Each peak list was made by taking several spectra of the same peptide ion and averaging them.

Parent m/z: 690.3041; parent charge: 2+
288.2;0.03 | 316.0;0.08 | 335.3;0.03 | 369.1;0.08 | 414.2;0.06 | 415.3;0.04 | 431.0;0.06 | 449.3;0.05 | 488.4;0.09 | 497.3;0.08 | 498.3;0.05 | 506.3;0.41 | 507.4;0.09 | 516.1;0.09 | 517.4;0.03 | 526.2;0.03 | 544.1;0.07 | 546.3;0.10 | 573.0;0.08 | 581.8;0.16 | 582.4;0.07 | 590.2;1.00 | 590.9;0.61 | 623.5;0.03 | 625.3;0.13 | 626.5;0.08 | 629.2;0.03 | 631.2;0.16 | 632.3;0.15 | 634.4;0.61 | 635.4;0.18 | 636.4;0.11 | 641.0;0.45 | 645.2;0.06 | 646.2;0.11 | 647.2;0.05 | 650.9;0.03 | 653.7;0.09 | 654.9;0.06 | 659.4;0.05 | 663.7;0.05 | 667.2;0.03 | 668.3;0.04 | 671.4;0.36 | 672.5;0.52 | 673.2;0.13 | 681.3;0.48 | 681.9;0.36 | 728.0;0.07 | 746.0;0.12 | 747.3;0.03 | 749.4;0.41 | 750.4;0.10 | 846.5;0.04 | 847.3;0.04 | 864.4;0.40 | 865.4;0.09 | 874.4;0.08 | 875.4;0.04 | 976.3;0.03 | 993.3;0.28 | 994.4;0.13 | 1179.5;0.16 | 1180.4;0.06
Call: VTWEDDKGNC[Carbamidomethyl]R
Conf.: 99%
Theoretical neutral mass: 1378.5936 Da; Matched intensity: 56%; Taxon: Schizosaccharomyces pombe
Fragment assignments:
335.3 → y2
369.1 → b3-H2O
449.3 → y3
497.3 → y8^2+
506.3 → y4
507.4 → y4 M+1
516.1 → b4
590.2 → y9^2+
631.2 → b5
634.4 → y5
635.4 → y5 M+1
641.0 → y10^2+
681.3 → p-H2O^2+
749.4 → y6
750.4 → y6 M+1
847.3 → y7-NH3
864.4 → y7
865.4 → y7 M+1
874.4 → b7
875.4 → b7 M+1
993.3 → y8
994.4 → y8 M+1
1179.5 → y9
1180.4 → y9 M+1

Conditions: The material is from Schizosaccharomyces pombe. The technique used to fragment the peptides was CID. The fragment scans are low resolution (about ±0.5 m/z).